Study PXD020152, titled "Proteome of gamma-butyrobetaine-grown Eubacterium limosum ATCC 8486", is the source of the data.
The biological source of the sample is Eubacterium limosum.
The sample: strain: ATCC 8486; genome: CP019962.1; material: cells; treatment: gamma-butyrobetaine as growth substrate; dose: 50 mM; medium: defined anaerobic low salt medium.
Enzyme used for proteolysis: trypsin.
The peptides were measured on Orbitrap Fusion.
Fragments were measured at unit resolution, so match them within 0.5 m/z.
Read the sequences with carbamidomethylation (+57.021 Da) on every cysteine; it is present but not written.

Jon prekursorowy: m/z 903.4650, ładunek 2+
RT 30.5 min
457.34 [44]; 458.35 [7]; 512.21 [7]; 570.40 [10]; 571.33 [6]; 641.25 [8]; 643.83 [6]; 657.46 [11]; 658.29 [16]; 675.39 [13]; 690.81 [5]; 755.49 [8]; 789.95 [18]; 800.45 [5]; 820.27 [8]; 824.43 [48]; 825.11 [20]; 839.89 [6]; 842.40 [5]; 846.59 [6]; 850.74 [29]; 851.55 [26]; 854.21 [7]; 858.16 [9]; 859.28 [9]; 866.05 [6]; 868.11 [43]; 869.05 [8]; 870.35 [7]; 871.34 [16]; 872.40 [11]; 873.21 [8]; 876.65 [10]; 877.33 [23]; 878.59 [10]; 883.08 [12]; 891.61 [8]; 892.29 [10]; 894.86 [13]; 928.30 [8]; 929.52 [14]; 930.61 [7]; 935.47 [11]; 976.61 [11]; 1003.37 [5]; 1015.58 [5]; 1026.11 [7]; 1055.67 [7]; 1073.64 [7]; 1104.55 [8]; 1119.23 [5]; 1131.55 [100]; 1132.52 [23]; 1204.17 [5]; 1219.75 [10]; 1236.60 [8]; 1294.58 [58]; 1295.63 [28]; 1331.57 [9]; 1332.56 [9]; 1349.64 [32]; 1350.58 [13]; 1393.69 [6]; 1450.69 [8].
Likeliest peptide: INQGVYPVDSYLPQGR (0.99)
Elemental formula: C81H124N22O25 | Monoisotopic mass: 1804.9108 Da | Precursor mass error: +2.6 ppm | Intensity explained: 51% | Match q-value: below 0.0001 | Observed mass: 1804.915 Da
Peak annotations: 1131.55 = y10, 1294.58 = y11, 457.34 = y4, 1349.64 = b12, 1295.63 = y11 13C, 1132.52 = y10 13C, 789.95 = y14^2, 658.29 = b6-17, 871.34 = b8, 1350.58 = b12 13C, 675.39 = b6, 872.40 = b8 13C, 935.47 = y8, 570.40 = y5, 1331.57 = b12-18, 1332.56 = b12-18 13C, 1450.69 = y13, 820.27 = y7, 755.49 = b7-17, 1236.60 = b11, 512.21 = b5, 458.35 = y4 13C, 1073.64 = b10, 1393.69 = y12